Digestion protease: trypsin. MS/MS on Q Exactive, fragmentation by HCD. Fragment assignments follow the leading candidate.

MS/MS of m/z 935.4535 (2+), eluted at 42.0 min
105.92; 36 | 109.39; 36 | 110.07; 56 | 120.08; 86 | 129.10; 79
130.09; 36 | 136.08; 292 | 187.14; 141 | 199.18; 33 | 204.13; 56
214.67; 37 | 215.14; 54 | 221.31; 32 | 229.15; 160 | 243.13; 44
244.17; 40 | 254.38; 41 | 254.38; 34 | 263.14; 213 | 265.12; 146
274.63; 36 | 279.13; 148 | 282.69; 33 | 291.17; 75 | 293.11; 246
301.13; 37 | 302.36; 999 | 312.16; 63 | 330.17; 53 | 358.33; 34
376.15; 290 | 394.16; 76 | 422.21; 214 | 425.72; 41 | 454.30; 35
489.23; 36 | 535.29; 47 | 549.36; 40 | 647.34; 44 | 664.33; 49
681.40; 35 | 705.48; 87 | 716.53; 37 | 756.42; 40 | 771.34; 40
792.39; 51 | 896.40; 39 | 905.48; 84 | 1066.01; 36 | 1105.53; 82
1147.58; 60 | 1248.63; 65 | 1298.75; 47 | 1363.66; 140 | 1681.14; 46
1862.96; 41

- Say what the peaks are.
  y_2 +GK (204.13), y_3 +S (291.17), y_4 +M (422.21), y_5 +I (535.29), y_6 +E (664.33), y_7 +Q (792.39), y_8 +I (905.48), y_10 +NQ (1147.58), y_11 +T (1248.63), y_12 +D (1363.66), b_2 +YE (293.11), b_3 +T (394.16), y_1-H2O (129.10), y_1-NH3 (130.09), b_3-H2O (376.15), b_4-H2O (489.23), a_2 (265.12), internal-TID-H2O (312.16), internal-TID (330.17), imm(Y) (136.08)

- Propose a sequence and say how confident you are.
  YETIDTNQIQEIMSGK (0.99)

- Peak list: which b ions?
  b2 and b3.

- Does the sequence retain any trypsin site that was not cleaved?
  No missed sites.